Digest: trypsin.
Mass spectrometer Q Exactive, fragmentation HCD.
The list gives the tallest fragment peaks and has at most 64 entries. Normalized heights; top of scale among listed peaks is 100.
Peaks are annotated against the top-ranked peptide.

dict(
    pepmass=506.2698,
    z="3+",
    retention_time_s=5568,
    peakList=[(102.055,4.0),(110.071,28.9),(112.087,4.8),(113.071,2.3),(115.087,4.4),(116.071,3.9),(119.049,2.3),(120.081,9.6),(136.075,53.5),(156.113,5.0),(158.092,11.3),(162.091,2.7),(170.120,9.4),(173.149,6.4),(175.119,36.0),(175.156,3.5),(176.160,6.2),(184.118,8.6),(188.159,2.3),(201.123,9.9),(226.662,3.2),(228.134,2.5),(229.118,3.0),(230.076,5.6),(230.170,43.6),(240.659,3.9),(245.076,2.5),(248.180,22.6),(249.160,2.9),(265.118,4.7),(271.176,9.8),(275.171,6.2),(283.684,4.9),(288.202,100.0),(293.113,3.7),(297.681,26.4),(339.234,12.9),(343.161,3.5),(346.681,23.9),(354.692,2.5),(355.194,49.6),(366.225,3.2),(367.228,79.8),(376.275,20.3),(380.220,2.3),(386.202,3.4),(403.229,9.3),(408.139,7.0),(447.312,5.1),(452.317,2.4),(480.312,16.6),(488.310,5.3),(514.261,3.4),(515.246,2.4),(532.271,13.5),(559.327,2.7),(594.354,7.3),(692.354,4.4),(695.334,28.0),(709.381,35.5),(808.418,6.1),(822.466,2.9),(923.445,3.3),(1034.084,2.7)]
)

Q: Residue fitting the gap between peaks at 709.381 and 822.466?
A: The residue matching the gap of 113.085 is leucine or isoleucine (L/I), residue mass 113.084.

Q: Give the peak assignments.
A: 175.119 y1; 288.202 y2; 403.229 y3; 532.271 y4; 695.334 y5; 808.418 y6; 923.445 y7; 367.228 b1; 184.118 b1(2+); 480.312 b2; 240.659 b2(2+); 594.354 b3; 297.681 b3(2+); 709.381 b4; 355.194 b4(2+); 822.466 b5; 158.092 y1-17; 271.176 y2-17; 386.202 y3-17; 514.261 y4-18; 515.246 y4-17; 692.354 b4-17; 346.681 b4-17(2+); 339.234 a1; 452.317 a2; 201.123 int. DL-28; 228.134 int. IN; 229.118 int. DL; 230.076 int. ND; 245.076 int. ED; 265.118 int. YE-28; 293.113 int. YE; 343.161 int. IND; 408.139 int. YED; 102.055 immonium E; 110.071 immonium H; 112.087 immonium R-17; 136.075 immonium Y; 230.170 intact tag

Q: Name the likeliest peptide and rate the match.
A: [TMT6plex]-HINDLYEDLR
Reliability: almost certain, 99%
Runners-up: none

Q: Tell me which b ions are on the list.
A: b1, b2, b3, b4 and b5.

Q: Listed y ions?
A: y1, y2, y3, y4, y5, y6 and y7.

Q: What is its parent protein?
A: Microtubule-actin cross-linking factor 1, isoforms 1/2/3/4 (Macf1, Q9QXZ0), residues 98 to 107.